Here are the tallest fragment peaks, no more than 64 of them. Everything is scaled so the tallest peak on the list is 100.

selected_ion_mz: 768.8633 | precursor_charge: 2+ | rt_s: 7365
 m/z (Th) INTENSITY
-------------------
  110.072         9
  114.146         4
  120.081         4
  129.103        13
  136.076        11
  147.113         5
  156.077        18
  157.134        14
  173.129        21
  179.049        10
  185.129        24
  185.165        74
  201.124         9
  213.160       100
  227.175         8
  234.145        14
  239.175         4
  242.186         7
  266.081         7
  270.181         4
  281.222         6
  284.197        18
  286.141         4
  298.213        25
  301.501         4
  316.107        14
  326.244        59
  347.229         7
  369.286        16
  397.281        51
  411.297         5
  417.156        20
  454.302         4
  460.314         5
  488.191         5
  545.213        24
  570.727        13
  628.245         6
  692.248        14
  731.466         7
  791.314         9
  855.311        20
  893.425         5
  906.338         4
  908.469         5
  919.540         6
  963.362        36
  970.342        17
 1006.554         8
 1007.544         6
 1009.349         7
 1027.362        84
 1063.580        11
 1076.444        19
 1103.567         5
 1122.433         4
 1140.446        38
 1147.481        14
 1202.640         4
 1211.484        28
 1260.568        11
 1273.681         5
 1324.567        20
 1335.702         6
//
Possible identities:
#1 VILALGDYM[Oxidation]GATC[Carbamidomethyl]H - 0.99
Modified residues: oxidation on M9 and carbamidomethylation on C13
Monoisotopic mass: 1535.7112 Da
Error: +0.5 ppm
Intensity explained: 79%
Bonds covered: 12 of 13
Order taken from the database: V1-I2
Assigned peaks: y1 at 156.077 | y2 at 316.107 | y3 at 417.156 | y4 at 488.191 | y5 at 545.213 | y6 at 692.248 | y7 at 855.311 | y8 at 970.342 | y9 at 1027.362 | y10 at 1140.446 | y10++ at 570.727 | y11 at 1211.484 | y12 at 1324.567 | b2 at 213.160 | b3 at 326.244 | b4 at 397.281 | y7-CH4SO at 791.314 | y8-CH4SO at 906.338 | y9-CH4SO at 963.362 | y9-H2O at 1009.349 | y10-CH4SO at 1076.444 | y10-H2O at 1122.433 | y11-CH4SO at 1147.481 | y12-CH4SO at 1260.568 | a2 at 185.165 | a4 at 369.286 | internal LA-CO at 157.134 | internal LA at 185.129 | internal IL at 227.175 | internal LGD at 286.141 | internal ILA at 298.213 | internal ILAL at 411.297 | H immonium at 110.072 | Y immonium at 136.076

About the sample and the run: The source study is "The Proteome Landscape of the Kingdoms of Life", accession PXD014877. Conditions of this sample: organism: Gallus gallus; fraction: high-pH fraction 7. Cleaved with trypsin. Precursors were fragmented using HCD; instrument: Q Exactive.